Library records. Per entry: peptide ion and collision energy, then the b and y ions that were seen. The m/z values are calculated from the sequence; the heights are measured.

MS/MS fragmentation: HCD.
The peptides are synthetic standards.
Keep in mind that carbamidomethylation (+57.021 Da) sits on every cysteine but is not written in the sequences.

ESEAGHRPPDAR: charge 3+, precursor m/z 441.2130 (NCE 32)
175.119 | 8% = y(1)
217.082 | 9% = b(2)
246.156 | 100% = y(2)
278.148 | 7% = y(5)(2+)
356.198 | 17% = y(6)(2+)
424.728 | 23% = y(7)(2+)
453.239 | 53% = y(8)(2+)
458.236 | 7% = y(4)
488.757 | 58% = y(9)(2+)
553.279 | 27% = y(10)(2+)
555.289 | 26% = y(5)
596.794 | 17% = y(11)(2+)

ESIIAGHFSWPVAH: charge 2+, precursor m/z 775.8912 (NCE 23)
156.077 | 100% = y(1)
227.114 | 71% = y(2)
330.166 | 36% = b(3)
423.235 | 94% = y(4)
443.250 | 10% = b(4)
490.741 | 9% = y(8)(2+)
514.287 | 12% = b(5)
519.251 | 10% = y(9)(2+)
554.770 | 21% = y(10)(2+)
609.314 | 15% = y(5)
611.312 | 33% = y(11)(2+)
613.304 | 13% = b(11)(2+)
662.838 | 10% = b(12)(2+)
667.854 | 22% = y(12)(2+)
696.346 | 24% = y(6)
708.367 | 18% = b(7)
711.370 | 12% = y(13)(2+)
843.415 | 31% = y(7)
855.436 | 25% = b(8)
942.468 | 13% = b(9)
980.474 | 24% = y(8)
1037.495 | 53% = y(9)
1108.532 | 60% = y(10)
1128.547 | 61% = b(10)
1221.616 | 16% = y(11)
1324.668 | 44% = b(12)
1395.706 | 76% = b(13)

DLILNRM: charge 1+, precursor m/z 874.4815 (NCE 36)
150.058 | 1% = y(1)
229.118 | 74% = b(2)
306.159 | 13% = y(2)
342.202 | 86% = b(3)
420.202 | 12% = y(3)
455.286 | 13% = b(4)
533.286 | 9% = y(4)
569.329 | 2% = b(5)
646.370 | 6% = y(5)
725.430 | 16% = b(6)
759.455 | 100% = y(6)

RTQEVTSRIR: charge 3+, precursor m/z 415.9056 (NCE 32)
175.119 | 100% = y(1)
258.156 | 9% = b(2)
288.203 | 16% = y(2)
366.230 | 37% = y(6)(2+)
386.215 | 21% = b(3)
479.757 | 24% = b(8)(2+)
494.780 | 19% = y(8)(2+)
515.257 | 52% = b(4)
545.304 | 39% = y(9)(2+)
632.384 | 10% = y(5)
731.452 | 8% = y(6)